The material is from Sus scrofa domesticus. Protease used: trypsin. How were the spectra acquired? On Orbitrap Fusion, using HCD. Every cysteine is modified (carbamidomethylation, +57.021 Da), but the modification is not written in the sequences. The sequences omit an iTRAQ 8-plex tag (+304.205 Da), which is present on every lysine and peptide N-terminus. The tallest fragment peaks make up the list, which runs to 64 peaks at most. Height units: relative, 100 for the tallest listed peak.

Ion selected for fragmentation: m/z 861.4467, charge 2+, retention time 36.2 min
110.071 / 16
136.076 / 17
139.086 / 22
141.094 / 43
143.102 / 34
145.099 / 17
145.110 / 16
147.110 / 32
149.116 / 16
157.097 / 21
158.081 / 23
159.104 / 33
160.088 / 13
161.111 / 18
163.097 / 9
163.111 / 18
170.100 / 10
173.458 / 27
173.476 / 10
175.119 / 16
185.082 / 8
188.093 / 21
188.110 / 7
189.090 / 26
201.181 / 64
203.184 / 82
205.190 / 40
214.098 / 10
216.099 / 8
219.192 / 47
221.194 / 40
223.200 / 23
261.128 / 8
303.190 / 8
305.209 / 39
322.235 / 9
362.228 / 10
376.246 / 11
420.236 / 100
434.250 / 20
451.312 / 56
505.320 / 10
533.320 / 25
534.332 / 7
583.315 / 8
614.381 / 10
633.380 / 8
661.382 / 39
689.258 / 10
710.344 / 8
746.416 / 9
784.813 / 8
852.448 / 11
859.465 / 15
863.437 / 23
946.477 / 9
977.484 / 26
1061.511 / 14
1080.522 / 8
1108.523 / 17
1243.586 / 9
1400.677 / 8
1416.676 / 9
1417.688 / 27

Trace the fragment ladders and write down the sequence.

With a charge of 2+, the precursor at m/z 861.4467 amounts to 1720.879 Da as a neutral molecule.

For the y series, read from the C-terminus and start from water plus a proton (19.018):
y1 451.312: +432.294 = K(+304.21)
y2 614.381: +163.069 = Y
y4 859.465: +245.084 = a gap that may be M + N (this step gives no order)
y6 1061.511: +202.046 = a gap that may be D + S (this step gives no order)
Between the last y ion and the whole peptide (MH+): 660.38 = an unassigned stretch

From a start of one proton (1.007), the b ions read from the N-terminal end:
b1 420.236: +419.229 = D with the terminal +304.21
b2 533.320: +113.084 = L/I
b3 661.382: +128.062 = Q
b5 863.437: +202.055 = a gap that may be D + S (this step gives no order)
b6 977.484: +114.047 = N
b7 1108.523: +131.039 = M
Mass difference, last b ion to MH+ minus H2O: 595.35 = a gap that may be K(+304.21) + Y (this step gives no order)

From these steps alone: DLQ[gap 202.055]NMYK. Mass does not tell L from I, so L stands for either.

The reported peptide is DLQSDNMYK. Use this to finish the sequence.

Gap 202.055 -> SD (202.059)
Peptide mass: 1720.892 Da (calculated).

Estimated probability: 0.99
Annotated peaks:
b1: 420.236
y1: 451.312
b3: 661.382
b6: 977.484
b2: 533.320
b5: 863.437
b7: 1108.523
imm Y: 136.076
y4: 859.465
y6: 1061.511
precursor-H2O 2+: 852.448
y2: 614.381
a2: 505.320
a7: 1080.522
a3: 633.380